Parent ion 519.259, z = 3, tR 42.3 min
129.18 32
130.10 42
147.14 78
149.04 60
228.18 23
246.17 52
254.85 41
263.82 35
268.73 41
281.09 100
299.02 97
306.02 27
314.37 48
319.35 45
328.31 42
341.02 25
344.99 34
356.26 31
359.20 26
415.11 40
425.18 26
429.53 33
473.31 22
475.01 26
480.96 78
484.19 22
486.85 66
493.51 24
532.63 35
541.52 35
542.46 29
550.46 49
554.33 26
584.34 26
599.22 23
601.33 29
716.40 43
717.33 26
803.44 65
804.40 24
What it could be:
  RKAS[Phospho]ETSDQNIVK | moderate, 65%
  RKASET[Phospho]SDQNIVK | very weak, 30%
Positional isomers that this scan does not fully resolve.
Observed mass: 1554.755 Da
Interpreted peaks, taking the likeliest candidate:
129.18 32 a(1) or y(1)-H2O
130.10 42 n/a
147.14 78 y(1)
149.04 60 n/a
228.18 23 y(2)-H2O
246.17 52 y(2)
254.85 41 n/a
263.82 35 n/a
268.73 41 n/a
281.09 100 b(7)³⁺
299.02 97 n/a
306.02 27 n/a
314.37 48 n/a
319.35 45 b(8)³⁺
328.31 42 a(3) or b(6)-H3PO4²⁺
341.02 25 n/a
344.99 34 n/a
356.26 31 b(3)
359.20 26 y(3) or y(6)²⁺
415.11 40 n/a
425.18 26 b(4)-H3PO4
429.53 33 n/a
473.31 22 y(4)
475.01 26 n/a
480.96 78 n/a
484.19 22 n/a
486.85 66 precursor-H3PO4³⁺
493.51 24 b(9)-H3PO4²⁺
532.63 35 n/a
541.52 35 n/a
542.46 29 n/a
550.46 49 b(10)-H3PO4²⁺
554.33 26 b(5)-H3PO4
584.34 26 y(5)-NH3
599.22 23 b(10)²⁺
601.33 29 y(5)
716.40 43 y(6)
717.33 26 y(6) M+1
803.44 65 y(7)
804.40 24 y(7) M+1

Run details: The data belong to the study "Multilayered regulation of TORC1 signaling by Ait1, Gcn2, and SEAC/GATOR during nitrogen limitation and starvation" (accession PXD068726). The sample comes from Saccharomyces cerevisiae. Proteolysis was carried out with trypsin. Instrument = Orbitrap Fusion Lumos. MS2 resolution: low (0.5 m/z tolerance).